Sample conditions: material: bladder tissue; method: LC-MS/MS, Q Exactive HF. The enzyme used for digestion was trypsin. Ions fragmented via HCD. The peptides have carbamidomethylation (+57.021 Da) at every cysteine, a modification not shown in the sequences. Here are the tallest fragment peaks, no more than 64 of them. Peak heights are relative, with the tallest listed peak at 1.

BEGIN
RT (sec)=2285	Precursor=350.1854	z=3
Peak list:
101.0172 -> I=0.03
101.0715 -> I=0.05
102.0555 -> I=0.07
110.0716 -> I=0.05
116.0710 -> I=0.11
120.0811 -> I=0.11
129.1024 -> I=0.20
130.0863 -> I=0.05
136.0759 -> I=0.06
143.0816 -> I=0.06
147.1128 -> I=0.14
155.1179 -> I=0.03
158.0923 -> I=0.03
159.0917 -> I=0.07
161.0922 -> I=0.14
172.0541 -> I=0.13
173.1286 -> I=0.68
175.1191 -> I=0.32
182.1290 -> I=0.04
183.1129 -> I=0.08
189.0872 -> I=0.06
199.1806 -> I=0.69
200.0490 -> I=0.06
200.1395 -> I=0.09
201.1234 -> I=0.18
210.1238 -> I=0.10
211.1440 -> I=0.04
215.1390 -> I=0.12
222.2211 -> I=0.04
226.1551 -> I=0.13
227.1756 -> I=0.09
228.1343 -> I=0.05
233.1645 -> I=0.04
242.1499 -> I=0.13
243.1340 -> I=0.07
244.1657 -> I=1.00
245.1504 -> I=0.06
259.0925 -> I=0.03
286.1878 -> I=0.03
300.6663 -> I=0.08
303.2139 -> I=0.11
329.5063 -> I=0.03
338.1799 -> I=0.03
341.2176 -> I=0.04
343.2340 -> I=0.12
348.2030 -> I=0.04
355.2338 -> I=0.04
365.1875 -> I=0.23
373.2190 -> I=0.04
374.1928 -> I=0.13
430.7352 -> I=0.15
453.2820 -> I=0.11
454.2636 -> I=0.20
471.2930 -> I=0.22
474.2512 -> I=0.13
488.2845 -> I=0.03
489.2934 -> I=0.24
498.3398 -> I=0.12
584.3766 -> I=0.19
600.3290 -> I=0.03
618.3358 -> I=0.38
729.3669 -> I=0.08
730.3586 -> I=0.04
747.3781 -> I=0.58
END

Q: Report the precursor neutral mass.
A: The calculation (m/z − 1.00728) × 3 returns 1047.534 Da.

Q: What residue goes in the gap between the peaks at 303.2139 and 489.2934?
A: Subtraction gives 186.0795, which matches the residue mass of tryptophan (W) (186.0793).

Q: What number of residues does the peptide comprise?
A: Residue count: 8.

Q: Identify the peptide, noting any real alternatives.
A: TSLEEWKR
Confidence: 0.99
Other candidates: none close

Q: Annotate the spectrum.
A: 747.3781 y5 | 618.3358 y4 | 175.1191 y1 | 489.2934 y3 | 365.1875 y5-H2O++ | 430.7352 y6++ | 161.0922 a2 | 374.1928 y5++ | 474.2512 y7++ | 303.2139 y2 | 729.3669 y5-H2O | 300.6663 y4-H2O++ | 159.0917 immonium W | 102.0555 immonium E | 189.0872 b2 | 245.1504 y3++ | 730.3586 y5-NH3 | 158.0923 y1-NH3 | 286.1878 y2-NH3 | 600.3290 y4-H2O

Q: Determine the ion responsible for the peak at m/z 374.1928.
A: The ion observed at m/z 374.1928 is y5++. It represents the last 5 residues (EEWKR), charge 2+.